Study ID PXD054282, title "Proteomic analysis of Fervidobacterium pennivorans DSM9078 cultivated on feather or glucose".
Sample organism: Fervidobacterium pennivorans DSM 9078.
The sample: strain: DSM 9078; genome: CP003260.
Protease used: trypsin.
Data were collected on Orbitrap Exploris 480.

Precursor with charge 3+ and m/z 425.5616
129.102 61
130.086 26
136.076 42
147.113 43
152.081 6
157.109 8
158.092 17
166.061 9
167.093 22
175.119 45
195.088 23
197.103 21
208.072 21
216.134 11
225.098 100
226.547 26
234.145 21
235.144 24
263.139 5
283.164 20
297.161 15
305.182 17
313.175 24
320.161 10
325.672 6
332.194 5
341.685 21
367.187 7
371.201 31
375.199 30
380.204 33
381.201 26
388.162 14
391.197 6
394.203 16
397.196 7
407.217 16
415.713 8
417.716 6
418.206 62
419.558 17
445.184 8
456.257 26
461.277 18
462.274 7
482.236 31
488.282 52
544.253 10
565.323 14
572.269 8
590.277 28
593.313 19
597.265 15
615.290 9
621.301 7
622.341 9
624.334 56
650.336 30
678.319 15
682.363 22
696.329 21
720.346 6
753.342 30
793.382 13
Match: REIGHGHLAER (confidence 99%)
Mods: none; Formula: C53H87N21O16; Calculated monoisotopic mass: 1273.6640 Da; Intensity explained: 27%; Bonds covered: 6 of 10; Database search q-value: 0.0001; Source protein: Polyribonucleotide nucleotidyltransferase (pnp, H9U9Z9)
Assigned peaks: 175.12 (y1), 375.20 (y3), 488.28 (y4), 313.18 (y5++), 682.36 (y6), 341.69 (y6++), 456.26 (b4), 593.31 (b5), 297.16 (b5++), 650.34 (b6), 325.67 (b6++), 394.20 (b7++), 157.11 (y1-H2O), 158.09 (y1-NH3), 565.32 (a5), 622.34 (a6), 419.56 (parent-H2O+++)
Likely interfering peptide: SHYGVASK/2 at m/z 424.72, with 147.11 (y1), 225.10 (b2), 234.15 (y2), 305.18 (y3), 388.16 (b3), 445.18 (b4), 544.25 (b5), 615.29 (b6), 624.33 (y6)